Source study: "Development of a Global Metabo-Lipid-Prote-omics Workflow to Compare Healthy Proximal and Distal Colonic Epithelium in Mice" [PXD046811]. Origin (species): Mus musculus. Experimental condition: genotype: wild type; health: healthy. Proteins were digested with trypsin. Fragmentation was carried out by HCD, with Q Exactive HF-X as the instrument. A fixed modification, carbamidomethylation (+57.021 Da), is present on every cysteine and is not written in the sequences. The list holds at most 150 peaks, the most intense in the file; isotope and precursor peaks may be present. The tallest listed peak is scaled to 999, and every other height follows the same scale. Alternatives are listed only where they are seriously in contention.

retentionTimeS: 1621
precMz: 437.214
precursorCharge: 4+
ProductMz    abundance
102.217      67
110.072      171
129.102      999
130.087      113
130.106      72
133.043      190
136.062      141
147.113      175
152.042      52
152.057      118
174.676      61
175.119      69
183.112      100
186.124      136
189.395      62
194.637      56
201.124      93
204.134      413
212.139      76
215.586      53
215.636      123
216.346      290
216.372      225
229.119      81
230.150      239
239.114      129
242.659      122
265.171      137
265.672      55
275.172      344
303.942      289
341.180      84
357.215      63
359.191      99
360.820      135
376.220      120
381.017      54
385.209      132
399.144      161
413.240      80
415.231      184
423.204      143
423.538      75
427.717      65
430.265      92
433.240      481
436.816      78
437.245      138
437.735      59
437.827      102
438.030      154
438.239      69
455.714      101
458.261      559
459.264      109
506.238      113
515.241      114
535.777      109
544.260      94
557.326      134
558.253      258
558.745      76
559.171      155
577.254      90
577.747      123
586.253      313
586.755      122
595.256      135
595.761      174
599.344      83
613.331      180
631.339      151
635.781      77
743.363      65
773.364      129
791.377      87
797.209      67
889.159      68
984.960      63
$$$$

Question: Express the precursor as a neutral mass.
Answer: Taking the proton mass 1.00728 off the m/z and then multiplying by 4 gives 1744.827 Da.

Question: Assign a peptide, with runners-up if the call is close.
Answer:
1. TKEVVCTHCPTGTAGK - 99%

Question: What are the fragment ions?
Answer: 147.113 is y1, 204.134 is y2, 275.172 is y3, 376.220 is y4, 433.240 is y5, 631.339 is y7, 791.377 is y8, 515.241 is y10^2, 595.256 is y11^2, 506.238 is y14^3, 230.150 is b2, 359.191 is b3, 458.261 is b4, 557.326 is b5, 558.253 is b9^2, 129.102 is y1-H2O, 130.087 is y1-NH3, 186.124 is y2-H2O, 415.231 is y5-H2O, 613.331 is y7-H2O, 773.364 is y8-H2O, 455.714 is y9-H2O^2, 586.253 is y11-H2O^2, 635.781 is y12-H2O^2, 212.139 is b2-H2O, 341.180 is b3-H2O, 430.265 is a4, 201.124 is int(EV-CO), 229.119 is int(EV), 239.114 is int(TH), 357.215 is int(KEV), 399.144 is int(CTH), 559.171 is int(CTHC), 110.072 is imm. H, 133.043 is imm. C(cam), 130.106 is y1-H2O iso1, 459.264 is b4 iso1, 586.755 is y11-H2O^2 iso1, 595.761 is y11^2 iso1